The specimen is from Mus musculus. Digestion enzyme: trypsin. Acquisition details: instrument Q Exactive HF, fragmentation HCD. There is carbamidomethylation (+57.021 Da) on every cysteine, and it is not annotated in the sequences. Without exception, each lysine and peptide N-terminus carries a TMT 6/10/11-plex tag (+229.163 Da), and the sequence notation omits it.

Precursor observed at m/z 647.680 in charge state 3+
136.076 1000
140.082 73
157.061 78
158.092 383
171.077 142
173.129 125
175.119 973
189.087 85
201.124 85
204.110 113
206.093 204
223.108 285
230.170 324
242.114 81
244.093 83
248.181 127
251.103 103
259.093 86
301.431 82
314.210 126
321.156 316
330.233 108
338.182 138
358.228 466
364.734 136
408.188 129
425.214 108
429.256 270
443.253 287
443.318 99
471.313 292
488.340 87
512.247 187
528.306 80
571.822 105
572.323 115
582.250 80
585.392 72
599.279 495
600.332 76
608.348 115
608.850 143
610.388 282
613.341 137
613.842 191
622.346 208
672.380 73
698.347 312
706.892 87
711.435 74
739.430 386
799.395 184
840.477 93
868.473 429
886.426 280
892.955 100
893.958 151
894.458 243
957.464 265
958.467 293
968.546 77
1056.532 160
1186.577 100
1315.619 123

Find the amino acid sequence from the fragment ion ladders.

Taking the precursor at m/z 647.680 with its charge of 3+, we get a neutral mass of 1940.018 Da.

In the y series, reading runs from the C-terminus and begins at water plus a proton (19.018):
y1 175.119: +156.101 = R
y2 338.182: +163.063 = Y
y3 425.214: +87.032 = S
y4 512.247: +87.033 = S
y5 599.279: +87.032 = S
y6 698.347: +99.068 = V
y7 799.395: +101.048 = T
y8 886.426: +87.031 = S
y9 957.464: +71.038 = A
y10 1056.532: +99.068 = V
Remainder from the last y ion to MH+: 884.49 = a gap that this step does not resolve

b series, N-terminal residue first, counted from a proton (1.007):
b1 358.228: +357.221 = Q with the terminal +229.16
b2 471.313: +113.085 = L/I

Between the cleavages of b 471.313 and y 1056.532, by the precursor mass: 414.19 = a gap that this step does not resolve

Together the steps give QL<414.19>VASTVSSSYR, with each open stretch written as its mass. Any L could be I.

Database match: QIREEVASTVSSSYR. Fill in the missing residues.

414.19 Da is REE, whose residues add up to 414.186.
Its calculated mass is 1940.017 Da, and the precursor gives 1940.018.

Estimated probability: 99%
Ions assigned: 175.119 -> y1, 338.182 -> y2, 425.214 -> y3, 512.247 -> y4, 599.279 -> y5, 698.347 -> y6, 799.395 -> y7, 886.426 -> y8, 957.464 -> y9, 1056.532 -> y10, 358.228 -> b1, 471.313 -> b2, 314.210 -> b3++, 443.253 -> b5++, 528.306 -> b7++, 571.822 -> b8++, 622.346 -> b9++, 158.092 -> y1-NH3, 321.156 -> y2-NH3, 408.188 -> y3-NH3, 582.250 -> y5-NH3, 610.388 -> b3-NH3, 739.430 -> b4-NH3, 868.473 -> b5-NH3, 613.341 -> b9-H2O++, 330.233 -> a1, 443.318 -> a2, 171.077 -> int. ST-H2O, 173.129 -> int. TV-CO, 189.087 -> int. ST, 201.124 -> int. TV, 223.108 -> int. SY-CO, 251.103 -> int. SY, 259.093 -> int. EE, 136.076 -> imm(Y), 230.170 -> cleaved tag, 572.323 -> b8++ iso1, 613.842 -> b9-H2O++ iso1, 958.467 -> y9 iso1